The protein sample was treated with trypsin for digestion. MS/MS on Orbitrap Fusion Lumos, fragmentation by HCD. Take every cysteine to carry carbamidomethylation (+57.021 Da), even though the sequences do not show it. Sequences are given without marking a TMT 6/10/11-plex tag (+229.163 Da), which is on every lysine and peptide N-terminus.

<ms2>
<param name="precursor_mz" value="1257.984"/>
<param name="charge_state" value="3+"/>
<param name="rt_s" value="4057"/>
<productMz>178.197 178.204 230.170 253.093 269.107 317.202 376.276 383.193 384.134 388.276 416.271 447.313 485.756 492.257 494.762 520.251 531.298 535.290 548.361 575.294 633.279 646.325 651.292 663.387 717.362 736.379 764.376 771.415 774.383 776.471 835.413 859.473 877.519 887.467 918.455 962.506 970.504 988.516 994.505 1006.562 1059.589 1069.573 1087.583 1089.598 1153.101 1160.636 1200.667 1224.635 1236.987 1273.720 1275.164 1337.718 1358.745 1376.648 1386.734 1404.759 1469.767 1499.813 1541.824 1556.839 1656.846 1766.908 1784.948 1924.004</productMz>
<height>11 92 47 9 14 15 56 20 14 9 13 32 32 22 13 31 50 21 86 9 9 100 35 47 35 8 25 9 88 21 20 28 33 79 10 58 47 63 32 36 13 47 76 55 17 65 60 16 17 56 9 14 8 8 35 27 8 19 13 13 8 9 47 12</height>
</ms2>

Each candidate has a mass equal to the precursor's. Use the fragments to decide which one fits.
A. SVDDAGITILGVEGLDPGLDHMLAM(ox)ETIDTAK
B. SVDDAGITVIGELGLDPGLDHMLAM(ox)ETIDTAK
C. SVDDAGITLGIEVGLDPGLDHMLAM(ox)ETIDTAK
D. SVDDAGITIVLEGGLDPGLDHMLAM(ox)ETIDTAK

The answer is B, SVDDAGITVIGELGLDPGLDHMLAM(ox)ETIDTAK. Matches among the b and y ions: 21 for A, 24 for B, 21 for C and 22 for D.

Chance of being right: 0.99
Ions assigned: tag ion at 230.170, internal-DH at 253.093, internal-HM at 269.107, b1 at 317.202, y1 at 376.276, internal-GLDP at 383.193, internal-DHM at 384.134, a2 at 388.276, b2 at 416.271, y2 at 447.313, internal-PGLDH at 520.251, b3 at 531.298, y3 at 548.361, b4 at 646.325, internal-PGLDHM at 651.292, y4 at 663.387, b5 at 717.362, b6 at 774.383, y5 at 776.471, a7 at 859.473, y6 at 877.519, b7 at 887.467, y16-CH4SO^2 at 962.506, b8-H2O at 970.504, b8 at 988.516, y16^2 at 994.505, y7 at 1006.562, a9 at 1059.589, b9-H2O at 1069.573, b9 at 1087.583, y8-CH4SO at 1089.598, y9-CH4SO at 1160.636, b10 at 1200.667, y9 at 1224.635, y10-CH4SO at 1273.720, y10 at 1337.718, a12 at 1358.745, b12 at 1386.734, y11-CH4SO at 1404.759, b13 at 1499.813, y12-CH4SO at 1541.824, b14 at 1556.839, y13-CH4SO at 1656.846, b16 at 1784.948, y16-CH4SO at 1924.004